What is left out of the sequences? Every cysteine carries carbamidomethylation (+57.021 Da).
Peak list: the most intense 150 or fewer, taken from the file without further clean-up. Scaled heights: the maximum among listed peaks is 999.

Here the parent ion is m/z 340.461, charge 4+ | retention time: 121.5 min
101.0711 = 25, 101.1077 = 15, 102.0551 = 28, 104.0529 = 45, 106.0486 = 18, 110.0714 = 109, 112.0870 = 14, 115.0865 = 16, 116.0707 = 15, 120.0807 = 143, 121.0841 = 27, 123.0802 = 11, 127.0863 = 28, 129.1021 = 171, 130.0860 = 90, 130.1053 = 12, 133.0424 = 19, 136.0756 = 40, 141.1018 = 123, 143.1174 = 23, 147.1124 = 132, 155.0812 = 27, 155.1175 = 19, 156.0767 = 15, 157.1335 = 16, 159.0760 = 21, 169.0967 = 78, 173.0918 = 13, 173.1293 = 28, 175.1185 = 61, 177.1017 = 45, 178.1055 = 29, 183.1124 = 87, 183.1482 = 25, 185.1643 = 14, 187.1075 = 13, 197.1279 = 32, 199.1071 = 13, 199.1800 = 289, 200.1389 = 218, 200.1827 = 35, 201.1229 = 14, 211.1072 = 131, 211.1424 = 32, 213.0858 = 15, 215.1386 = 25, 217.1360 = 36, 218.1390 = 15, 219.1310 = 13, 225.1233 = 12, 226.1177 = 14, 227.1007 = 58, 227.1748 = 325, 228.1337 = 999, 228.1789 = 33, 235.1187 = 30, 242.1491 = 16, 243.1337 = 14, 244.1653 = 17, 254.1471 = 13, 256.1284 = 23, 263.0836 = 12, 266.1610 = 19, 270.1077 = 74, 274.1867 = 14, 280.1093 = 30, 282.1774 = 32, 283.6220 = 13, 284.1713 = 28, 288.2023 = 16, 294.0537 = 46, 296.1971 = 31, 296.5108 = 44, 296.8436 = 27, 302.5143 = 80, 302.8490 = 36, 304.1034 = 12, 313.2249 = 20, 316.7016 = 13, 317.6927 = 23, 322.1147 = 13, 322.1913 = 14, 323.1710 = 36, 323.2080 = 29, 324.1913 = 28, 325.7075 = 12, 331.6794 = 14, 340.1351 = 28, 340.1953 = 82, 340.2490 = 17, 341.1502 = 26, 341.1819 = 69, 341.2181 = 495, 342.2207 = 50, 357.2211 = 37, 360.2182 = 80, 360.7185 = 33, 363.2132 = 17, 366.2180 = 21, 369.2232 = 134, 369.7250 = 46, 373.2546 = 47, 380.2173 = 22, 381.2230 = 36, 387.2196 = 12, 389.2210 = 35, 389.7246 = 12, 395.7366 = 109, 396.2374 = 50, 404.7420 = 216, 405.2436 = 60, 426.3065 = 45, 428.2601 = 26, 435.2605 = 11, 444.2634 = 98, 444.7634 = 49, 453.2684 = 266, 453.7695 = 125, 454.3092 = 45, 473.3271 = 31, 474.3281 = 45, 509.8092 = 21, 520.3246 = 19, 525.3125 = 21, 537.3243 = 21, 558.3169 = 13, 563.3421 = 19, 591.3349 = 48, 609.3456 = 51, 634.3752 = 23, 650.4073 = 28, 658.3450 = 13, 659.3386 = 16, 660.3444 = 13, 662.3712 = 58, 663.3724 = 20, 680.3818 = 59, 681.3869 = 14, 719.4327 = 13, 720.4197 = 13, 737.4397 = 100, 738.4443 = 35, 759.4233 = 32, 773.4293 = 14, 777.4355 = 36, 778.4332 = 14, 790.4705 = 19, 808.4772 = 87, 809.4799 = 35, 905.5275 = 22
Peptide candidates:
- LLNLPASLRPHK, very strong
Modifications: none
Elemental formula: C62H107N19O15
Explained intensity: 48%
Bond coverage: 10 of 11
Protein's organism: Homo sapiens
Ion assignments: 147.11 y1, 284.17 y2, 381.22 y3, 537.32 y4, 650.41 y5, 325.71 y5++, 737.44 y6, 369.22 y6++, 808.48 y7, 404.74 y7++, 905.53 y8, 453.27 y8++, 302.51 y8+++, 509.81 y9++, 227.17 b2, 129.10 y1-H2O, 130.09 y1-NH3, 266.16 y2-H2O, 363.21 y3-H2O, 719.43 y6-H2O, 720.42 y6-NH3, 360.22 y6-H2O++, 790.47 y7-H2O, 395.74 y7-H2O++, 444.26 y8-H2O++, 558.32 y10-NH3++, 323.21 b3-H2O, 324.19 b3-NH3, 199.18 a2, 313.22 a3, 256.13 PAS internal, 341.22 LNL internal, 357.22 SLR internal, 428.26 ASLR internal, 525.31 PASLR internal, 101.11 imm(K), 110.07 imm(H), 112.09 imm(R-NH3), 130.11 y1-H2O isotope, 200.18 a2 isotope, 228.18 b2 isotope, 302.85 y8+++ isotope, 342.22 LNL internal isotope, 360.72 y6-H2O++ isotope, 369.73 y6++ isotope, 396.24 y7-H2O++ isotope, 405.24 y7++ isotope, 444.76 y8-H2O++ isotope, 453.77 y8++ isotope, 738.44 y6 isotope, 809.48 y7 isotope

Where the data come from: Sample: Homo sapiens. Sample details: material: cell line; strain: 59M. Digested with trypsin. MS/MS fragmentation: HCD.